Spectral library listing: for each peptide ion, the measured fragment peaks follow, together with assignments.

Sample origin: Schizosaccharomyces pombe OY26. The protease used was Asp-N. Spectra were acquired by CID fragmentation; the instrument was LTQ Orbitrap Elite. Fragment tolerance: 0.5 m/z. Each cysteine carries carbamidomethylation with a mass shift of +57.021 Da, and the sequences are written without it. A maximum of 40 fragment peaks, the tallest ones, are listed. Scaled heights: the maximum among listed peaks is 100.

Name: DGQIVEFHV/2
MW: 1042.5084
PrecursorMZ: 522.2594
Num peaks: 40
245.01 5
255.09 8 y2
283.05 13 b3-H2O
283.98 4
301.04 36 b3
358.15 7
386.18 7 a4
396.15 10 b4-H2O
402.16 14 y3
414.19 34 b4
415.13 4 b4 iso1
427.20 11 y7-H2O^2+
436.21 4 y7^2+
463.86 6
468.21 5
471.26 6
472.79 5
478.15 4
485.20 7 a5
486.47 5
495.17 7 b5-H2O
496.21 8 b5-NH3
531.24 39 y4
532.12 6 y4 iso1
547.67 3
554.64 4
559.60 3
572.32 15
573.24 7
587.46 5
604.76 4
616.38 3
624.29 4 b6-H2O
629.51 4
630.29 100 y5
631.38 15 y5 iso1
642.26 7 b6
661.34 11
743.38 46 y6
744.37 8 y6 iso1
Confidence in the match: 99%